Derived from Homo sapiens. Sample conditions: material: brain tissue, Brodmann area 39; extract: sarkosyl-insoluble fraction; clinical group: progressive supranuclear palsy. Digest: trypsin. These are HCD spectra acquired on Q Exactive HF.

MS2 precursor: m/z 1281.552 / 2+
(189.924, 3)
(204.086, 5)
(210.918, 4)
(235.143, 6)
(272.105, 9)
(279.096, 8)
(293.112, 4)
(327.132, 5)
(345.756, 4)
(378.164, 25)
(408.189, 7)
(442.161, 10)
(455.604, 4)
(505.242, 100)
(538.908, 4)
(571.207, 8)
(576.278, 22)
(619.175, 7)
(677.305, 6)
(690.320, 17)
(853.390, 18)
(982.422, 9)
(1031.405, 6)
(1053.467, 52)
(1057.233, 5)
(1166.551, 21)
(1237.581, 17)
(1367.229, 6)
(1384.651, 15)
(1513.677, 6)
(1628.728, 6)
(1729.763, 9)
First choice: VYDYYETDEFAIAEYNAPC(pam)SK (confidence 99%)
PTMs: propionamide on C19; Intensity explained: 84%; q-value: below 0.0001; Organism: Homo sapiens; Neutral mass: 2561.089 Da; Residues the ladder does not order: V1-D3, Y4-E6, D8-E9, C19-K21
Annotation:
y4	505.242
y9	1053.467
b3	378.164
y5	576.278
y10	1166.551
y7	853.390
y11	1237.581
y6	690.320
y12	1384.651
internal YDY	442.161
internal PC(pam)	272.105
y15	1729.763
y8	982.422
internal YD	279.096
y3	408.189
y14	1628.728
a2	235.143
internal YY	327.132
internal YE	293.112